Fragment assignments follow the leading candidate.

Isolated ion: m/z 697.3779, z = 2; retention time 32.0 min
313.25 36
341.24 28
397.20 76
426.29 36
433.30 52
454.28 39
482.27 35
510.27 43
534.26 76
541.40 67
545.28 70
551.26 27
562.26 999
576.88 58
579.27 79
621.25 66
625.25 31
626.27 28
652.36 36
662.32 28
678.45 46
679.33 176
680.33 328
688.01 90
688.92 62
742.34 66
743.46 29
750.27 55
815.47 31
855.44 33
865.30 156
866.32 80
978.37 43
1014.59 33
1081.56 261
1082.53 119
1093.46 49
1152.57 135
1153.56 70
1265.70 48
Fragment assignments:
m/z 313.25: b(3)
m/z 482.27: y(4)
m/z 541.40: y(9)²⁺
m/z 562.26: y(5)-NH3
m/z 576.88: y(10)²⁺
m/z 579.27: y(5)
m/z 652.36: b(6)
m/z 742.34: y(6)
m/z 743.46: y(6) M+1
m/z 815.47: b(7)
m/z 855.44: y(7)
m/z 1081.56: y(9)
m/z 1082.53: y(9) M+1
m/z 1152.57: y(10)
m/z 1153.56: y(10) M+1
m/z 1265.70: y(11)
Best match: KIAPELYPYGSR
Match probability: 99%
Chemical formula: C65H100N16O18
Calculated mass: 1392.7402 Da
Share of listed intensity explained: 55%
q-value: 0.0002
Protein: Glucose-6-phosphate 1-dehydrogenase (CHLRE_08g378150v5, A0A2K3DHV5)
Position in protein: 561-572
Species: Chlamydomonas reinhardtii

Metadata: Source species: Chlamydomonas reinhardtii. Sample details: run type: fraction series; material: whole cells; fraction: 50. For digestion, trypsin was used. Fragmentation mode: CID. Fragments were measured at unit resolution, so match them within 0.5 m/z.